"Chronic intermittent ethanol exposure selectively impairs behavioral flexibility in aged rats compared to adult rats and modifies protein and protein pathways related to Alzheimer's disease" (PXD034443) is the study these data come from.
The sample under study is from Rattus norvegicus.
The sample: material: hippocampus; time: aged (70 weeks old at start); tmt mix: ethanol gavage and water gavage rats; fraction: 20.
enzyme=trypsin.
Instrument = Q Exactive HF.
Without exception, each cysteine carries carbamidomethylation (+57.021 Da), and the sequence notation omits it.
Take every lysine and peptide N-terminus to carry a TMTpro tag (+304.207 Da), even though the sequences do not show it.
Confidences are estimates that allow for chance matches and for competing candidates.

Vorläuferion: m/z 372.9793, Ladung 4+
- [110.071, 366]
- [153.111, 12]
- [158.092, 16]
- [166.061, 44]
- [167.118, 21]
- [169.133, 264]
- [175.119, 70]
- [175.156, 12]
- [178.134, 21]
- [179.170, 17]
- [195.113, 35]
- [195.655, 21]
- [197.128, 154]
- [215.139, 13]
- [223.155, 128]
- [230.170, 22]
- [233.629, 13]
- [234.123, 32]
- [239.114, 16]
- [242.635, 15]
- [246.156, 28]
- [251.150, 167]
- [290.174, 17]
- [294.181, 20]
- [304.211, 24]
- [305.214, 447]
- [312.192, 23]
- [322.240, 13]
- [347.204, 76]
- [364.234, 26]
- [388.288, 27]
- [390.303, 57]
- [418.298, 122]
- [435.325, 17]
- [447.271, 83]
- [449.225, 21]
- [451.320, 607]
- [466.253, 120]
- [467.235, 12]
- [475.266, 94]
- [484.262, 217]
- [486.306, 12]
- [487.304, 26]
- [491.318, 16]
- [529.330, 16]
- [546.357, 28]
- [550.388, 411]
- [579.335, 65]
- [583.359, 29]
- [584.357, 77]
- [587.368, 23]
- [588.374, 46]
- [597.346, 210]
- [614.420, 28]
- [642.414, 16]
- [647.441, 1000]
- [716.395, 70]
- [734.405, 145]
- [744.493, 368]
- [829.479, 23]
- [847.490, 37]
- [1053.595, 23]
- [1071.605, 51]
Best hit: LQ[-17.0265]ILHIHTAR
Confidence: 0.70
Fragment ions:
ion	m/z
y1 +R	175.119
y2 +A	246.156
y3 +T	347.204
y4 +H	484.262
y4^2	242.635
y5 +I	597.346
y6 +H	734.405
y7 +L	847.490
y9 +Q[-17.0265]I	1071.605
b1 +L	418.298
b2 +Q[-17.0265]	529.330
b3 +I	642.414
y1-NH3	158.092
y4-H2O	466.253
y4-NH3	467.235
y4-H2O^2	233.629
y4-NH3^2	234.123
y5-H2O	579.335
y5-H2O^2	290.174
y6-H2O	716.395
y7-H2O	829.479
y9-H2O	1053.595
a1	390.303
a3	614.420
int. ILH	364.234
int. Q[-17.0265]ILH	475.266
imm. H	110.071
tag ion	305.214